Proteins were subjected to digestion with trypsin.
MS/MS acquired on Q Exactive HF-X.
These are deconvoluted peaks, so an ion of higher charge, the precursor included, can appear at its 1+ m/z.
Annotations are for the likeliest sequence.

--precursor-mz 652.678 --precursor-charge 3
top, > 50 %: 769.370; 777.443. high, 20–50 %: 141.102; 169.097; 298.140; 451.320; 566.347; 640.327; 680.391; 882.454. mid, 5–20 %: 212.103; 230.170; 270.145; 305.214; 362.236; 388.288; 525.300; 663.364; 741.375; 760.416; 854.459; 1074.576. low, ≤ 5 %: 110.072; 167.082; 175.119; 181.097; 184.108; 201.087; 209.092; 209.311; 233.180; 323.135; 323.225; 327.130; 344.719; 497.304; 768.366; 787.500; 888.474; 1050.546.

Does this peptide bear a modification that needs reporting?
Yes. To report: a TMTpro tag on the N-terminus and a TMTpro tag on K12.

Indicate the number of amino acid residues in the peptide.
12 residues in total.

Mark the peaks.
141.102 int(PA-CO), 169.097 int(PA), 184.108 int(PN-CO), 201.087 int(AE), 212.103 int(PN), 298.140 int(PAE), 305.214 cleaved tag, 327.130 int(PND), 362.236 b1, 451.320 y1, 497.304 a2, 525.300 b2, 566.347 y2, 640.327 b3, 663.364 y3-NH3, 680.391 y3, 741.375 a4, 760.416 y4-NH3, 769.370 b4, 777.443 y4, 854.459 a5, 882.454 b5, 888.474 y5-H2O, 1050.546 b7, 1074.576 y7

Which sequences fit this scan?
  [TMTpro]-GYDEIPAEPNDK[TMTpro] (confidence 0.99)